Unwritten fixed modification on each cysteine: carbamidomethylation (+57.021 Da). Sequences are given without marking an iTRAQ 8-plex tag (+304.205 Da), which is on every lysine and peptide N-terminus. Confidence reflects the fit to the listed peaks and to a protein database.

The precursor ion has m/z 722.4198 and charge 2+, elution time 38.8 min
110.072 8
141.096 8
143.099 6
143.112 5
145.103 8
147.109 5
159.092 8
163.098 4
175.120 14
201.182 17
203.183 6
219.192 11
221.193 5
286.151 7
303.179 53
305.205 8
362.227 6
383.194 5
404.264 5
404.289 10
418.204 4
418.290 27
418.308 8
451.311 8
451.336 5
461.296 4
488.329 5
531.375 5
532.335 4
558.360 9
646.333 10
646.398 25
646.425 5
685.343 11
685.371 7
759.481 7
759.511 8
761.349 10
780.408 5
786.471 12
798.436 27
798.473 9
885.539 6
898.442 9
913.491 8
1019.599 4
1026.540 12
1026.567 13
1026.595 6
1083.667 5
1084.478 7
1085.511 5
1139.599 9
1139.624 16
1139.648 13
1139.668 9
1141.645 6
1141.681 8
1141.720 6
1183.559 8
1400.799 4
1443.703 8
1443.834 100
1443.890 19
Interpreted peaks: 175.120 is y1+ +R; 303.179 is y2+ +Q; 418.204 is y3+ +D; 685.371 is y6+ +PGL; 798.436 is y7+ +L; 913.491 is y8+ +D; 1026.567 is y9+ +L; 418.290 is b1+ +L; 531.375 is b2+ +L; 646.398 is b3+ +D; 759.481 is b4+ +L; 1141.681 is b8+; 286.151 is y2-NH3+; 383.194 is internal DLPG
Interpretation: LLDLPGLDQR
ID confidence: likely
Also possible: LIDLPGLDQR (long shot)
These differ only by I and L, which have the same mass.
Measured neutral mass: 1442.825 Da
Likely also present: GPVIDVVVWHDGEVWR, charge 3, m/z 723.05; its peaks: 558.360 is b3+; 646.333 is y5+; 786.471 is b5+; 885.539 is b6+; 1083.667 is b8+; 1183.559 is y9+

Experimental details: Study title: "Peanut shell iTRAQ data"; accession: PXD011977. The biological material was derived from Arachis hypogaea. Recorded for this sample: run type: fraction series; material: shell; extract: high-pH reversed-phase peptide fraction; itraq channels: mixed treatment conditions. Enzyme used for proteolysis: trypsin. Spectra from TripleTOF 5600.